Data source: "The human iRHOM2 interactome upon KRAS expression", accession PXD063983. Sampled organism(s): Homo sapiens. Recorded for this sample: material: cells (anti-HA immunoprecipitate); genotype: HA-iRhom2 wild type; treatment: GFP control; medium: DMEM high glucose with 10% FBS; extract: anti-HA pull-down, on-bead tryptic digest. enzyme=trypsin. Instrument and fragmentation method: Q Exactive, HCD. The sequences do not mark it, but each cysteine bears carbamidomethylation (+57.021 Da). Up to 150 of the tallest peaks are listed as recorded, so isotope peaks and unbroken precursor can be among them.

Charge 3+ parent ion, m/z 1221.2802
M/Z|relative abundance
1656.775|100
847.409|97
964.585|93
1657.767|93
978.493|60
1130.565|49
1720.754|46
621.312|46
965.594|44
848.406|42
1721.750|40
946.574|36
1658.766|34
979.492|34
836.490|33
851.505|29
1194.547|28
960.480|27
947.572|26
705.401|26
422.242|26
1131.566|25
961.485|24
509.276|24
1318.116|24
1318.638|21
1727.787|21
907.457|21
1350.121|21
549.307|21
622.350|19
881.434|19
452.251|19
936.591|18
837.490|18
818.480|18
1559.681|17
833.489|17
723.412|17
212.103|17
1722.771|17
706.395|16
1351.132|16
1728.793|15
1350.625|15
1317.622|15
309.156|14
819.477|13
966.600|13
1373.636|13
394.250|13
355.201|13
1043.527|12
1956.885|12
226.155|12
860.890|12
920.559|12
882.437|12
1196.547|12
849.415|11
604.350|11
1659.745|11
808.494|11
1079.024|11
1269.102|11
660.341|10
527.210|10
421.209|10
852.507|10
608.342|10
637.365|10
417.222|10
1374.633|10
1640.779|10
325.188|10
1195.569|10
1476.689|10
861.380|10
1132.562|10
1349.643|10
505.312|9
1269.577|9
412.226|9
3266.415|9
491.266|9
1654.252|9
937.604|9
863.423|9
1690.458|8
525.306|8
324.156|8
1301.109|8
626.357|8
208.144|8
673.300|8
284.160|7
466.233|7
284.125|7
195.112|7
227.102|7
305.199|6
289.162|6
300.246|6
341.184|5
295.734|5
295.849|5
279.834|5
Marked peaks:
208.144: b2-H2O
226.155: b2
284.125: int(PGE)
289.162: y2
305.199: b3-H2O
309.156: int(PPN)
324.156: int(PPE)
325.188: int(PNL)
355.201: int(PEK)
417.222: y3
421.209: int(PPPE)
422.242: int(PPNL)
452.251: int(PPEK)
509.276: int(PPNLS)
525.306: int(PNLSI)
527.210: int(PGEQD)
549.307: int(PPPEK)
621.312: y5
626.357: int(PNLSIT)
637.365: b6
673.300: int(PEGFQN)
833.489: b8-H2O
847.409: y7
848.406: y7 isotope
849.415: y7 2nd isotope
851.505: b8
852.507: b8 isotope
860.890: y15++
936.591: a9
946.574: b9-H2O
947.572: b9-H2O isotope
960.480: y8
961.485: y8 isotope
964.585: b9
965.594: b9 isotope
966.600: b9 2nd isotope
1043.527: y9-CH4SO
1130.565: y10-CH4SO
1131.566: y10-CH4SO isotope
1132.562: y10-CH4SO 2nd isotope
1194.547: y10
1269.102: y23-CH4SO++
1301.109: y23++
1317.622: y24-CH4SO++
1318.116: y24-CH4SO++ isotope
1349.643: y24++
1656.775: y15-CH4SO
1657.767: y15-CH4SO isotope
1658.766: y15-CH4SO 2nd isotope
1720.754: y15
1721.750: y15 isotope
Best hit: KPPNLSITIPPPEKETQAPGEQDSM[+15.9949]LPEGFQNR
Estimated confidence: 90%
Next best: none
Protein: Inactive rhomboid protein 2 (RHBDF2, Q6PJF5); Location: 23-55; Taxon: Homo sapiens; Residues whose order the peaks leave open: K1-P2, P3-S6, I7-T8, P11-A18, P19-D23, S24-M25, P27-E28, G29-F30, N32-R33